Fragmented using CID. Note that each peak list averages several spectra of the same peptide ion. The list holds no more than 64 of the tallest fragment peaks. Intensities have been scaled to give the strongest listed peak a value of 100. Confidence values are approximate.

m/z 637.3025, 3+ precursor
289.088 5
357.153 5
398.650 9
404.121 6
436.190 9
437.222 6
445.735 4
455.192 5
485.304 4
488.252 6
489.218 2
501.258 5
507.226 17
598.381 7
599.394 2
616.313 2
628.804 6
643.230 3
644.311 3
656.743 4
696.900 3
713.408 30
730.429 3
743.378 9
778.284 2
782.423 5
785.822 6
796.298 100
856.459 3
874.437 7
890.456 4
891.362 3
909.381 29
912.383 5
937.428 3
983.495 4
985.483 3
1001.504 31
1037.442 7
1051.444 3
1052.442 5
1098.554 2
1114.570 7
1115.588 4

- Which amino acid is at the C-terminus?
  Arginine (R).

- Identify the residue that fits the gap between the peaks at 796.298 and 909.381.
  The observed gap, 113.083, agrees with the residue mass of leucine or isoleucine (L/I), 113.084.

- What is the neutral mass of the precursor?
  1908.886 Da, from (m/z − 1.00728) × 3.

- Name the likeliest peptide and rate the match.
  KLVSGIDC(cam)QIC(cam)EATC(cam)R
Estimated probability: 99%
Competing matches: none close

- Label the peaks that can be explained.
  int C(cam)Q 289.09
y6++ 398.65
int DC(cam)Q 404.12
y3+ 436.19
b8++ 437.22
y7++ 455.19
b5+ 485.30
y4-H2O+ 489.22
b9++ 501.26
y4+ 507.23
b6+ 598.38
b6+ iso1 599.39
b11-H2O++ 628.80
y10++ 656.74
b7+ 713.41
y6-H2O+ 778.28
y6+ 796.30
y7-H2O+ 891.36
y7+ 909.38
b9-H2O+ 983.50
b9+ 1001.50
y8+ 1037.44
b10+ 1114.57
b10+ iso1 1115.59

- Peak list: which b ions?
  b5, b6, b7, b8, b9 and b10.

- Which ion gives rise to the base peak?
  m/z 796.298, ion y6+, the last 6 residues (CEATCR), charge 1+.

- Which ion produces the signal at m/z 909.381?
  The peak at m/z 909.381 is y7+: the last 7 residues (ICEATCR), charge 1+.